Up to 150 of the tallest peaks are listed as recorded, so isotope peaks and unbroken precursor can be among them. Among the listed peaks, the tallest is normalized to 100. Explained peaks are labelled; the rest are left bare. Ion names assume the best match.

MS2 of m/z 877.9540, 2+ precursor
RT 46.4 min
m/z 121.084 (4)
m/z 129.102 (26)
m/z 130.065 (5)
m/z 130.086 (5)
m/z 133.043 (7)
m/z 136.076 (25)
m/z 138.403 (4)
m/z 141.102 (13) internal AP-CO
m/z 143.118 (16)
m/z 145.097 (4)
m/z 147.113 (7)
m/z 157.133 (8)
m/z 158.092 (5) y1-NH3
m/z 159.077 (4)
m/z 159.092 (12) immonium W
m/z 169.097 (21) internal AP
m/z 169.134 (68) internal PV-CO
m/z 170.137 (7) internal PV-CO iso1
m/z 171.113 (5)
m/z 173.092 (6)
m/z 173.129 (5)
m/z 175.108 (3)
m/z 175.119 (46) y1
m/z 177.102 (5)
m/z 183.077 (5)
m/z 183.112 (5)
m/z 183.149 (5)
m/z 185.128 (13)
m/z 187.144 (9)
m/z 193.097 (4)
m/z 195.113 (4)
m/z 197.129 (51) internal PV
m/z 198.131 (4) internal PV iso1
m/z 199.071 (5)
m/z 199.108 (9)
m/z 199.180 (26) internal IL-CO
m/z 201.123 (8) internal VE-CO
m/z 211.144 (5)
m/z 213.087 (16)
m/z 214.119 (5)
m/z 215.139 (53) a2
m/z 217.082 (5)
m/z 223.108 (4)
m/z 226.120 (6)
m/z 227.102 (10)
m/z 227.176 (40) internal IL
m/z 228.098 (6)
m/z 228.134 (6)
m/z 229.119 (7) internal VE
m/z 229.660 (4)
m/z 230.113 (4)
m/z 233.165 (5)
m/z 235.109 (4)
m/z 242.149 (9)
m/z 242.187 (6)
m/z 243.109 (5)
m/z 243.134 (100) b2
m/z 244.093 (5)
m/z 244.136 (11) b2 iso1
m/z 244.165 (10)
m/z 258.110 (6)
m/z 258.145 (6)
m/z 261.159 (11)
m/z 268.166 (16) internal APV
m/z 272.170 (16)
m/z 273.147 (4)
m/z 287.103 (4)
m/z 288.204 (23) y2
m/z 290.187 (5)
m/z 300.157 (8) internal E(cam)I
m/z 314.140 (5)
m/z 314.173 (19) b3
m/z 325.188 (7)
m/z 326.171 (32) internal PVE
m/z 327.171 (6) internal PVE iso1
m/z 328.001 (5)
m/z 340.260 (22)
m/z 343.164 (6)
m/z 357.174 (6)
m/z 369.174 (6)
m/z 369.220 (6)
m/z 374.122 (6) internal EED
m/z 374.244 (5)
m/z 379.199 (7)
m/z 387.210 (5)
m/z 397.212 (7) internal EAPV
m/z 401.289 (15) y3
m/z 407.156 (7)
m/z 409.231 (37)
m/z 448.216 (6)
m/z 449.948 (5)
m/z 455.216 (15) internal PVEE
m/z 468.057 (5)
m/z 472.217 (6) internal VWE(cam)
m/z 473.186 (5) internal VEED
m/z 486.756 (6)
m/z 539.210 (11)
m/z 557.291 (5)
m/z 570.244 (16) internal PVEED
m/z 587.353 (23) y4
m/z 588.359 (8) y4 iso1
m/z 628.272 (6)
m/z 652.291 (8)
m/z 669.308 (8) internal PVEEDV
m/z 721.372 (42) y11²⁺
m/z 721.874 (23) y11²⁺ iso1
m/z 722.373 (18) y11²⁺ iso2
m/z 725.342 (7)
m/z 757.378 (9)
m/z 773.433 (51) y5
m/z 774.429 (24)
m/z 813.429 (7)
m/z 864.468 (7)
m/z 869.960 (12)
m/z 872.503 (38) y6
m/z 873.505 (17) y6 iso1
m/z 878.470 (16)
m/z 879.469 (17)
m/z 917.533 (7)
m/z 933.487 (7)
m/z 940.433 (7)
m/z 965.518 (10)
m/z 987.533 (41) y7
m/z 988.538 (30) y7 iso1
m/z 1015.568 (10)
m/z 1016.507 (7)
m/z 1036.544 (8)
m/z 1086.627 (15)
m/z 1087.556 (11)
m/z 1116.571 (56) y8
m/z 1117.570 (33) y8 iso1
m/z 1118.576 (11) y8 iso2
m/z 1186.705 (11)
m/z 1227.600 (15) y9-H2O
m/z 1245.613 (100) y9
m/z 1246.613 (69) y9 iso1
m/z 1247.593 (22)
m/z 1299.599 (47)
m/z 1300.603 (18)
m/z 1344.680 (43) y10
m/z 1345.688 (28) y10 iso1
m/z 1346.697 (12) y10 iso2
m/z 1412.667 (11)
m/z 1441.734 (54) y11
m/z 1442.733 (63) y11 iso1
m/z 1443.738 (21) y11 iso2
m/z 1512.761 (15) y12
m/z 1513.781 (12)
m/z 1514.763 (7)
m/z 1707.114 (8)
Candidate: LEAPVEEDVWE(cam)ILR
Est. probability: 90%
Monoisotopic mass: 1753.8887 Da
Explained intensity: 63%
Bond coverage: 12 of 13
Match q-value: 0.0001
Precursor neutral mass: 1753.893 Da

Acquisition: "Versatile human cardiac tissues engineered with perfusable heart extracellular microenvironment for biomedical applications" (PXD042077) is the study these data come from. The sample under study is from Sus scrofa domesticus. Conditions of this sample: material: decellularized heart extracellular matrix hydrogel. Peptides were produced with trypsin as the protease. Instrument used: Q Exactive HF. Fragmentation used: HCD.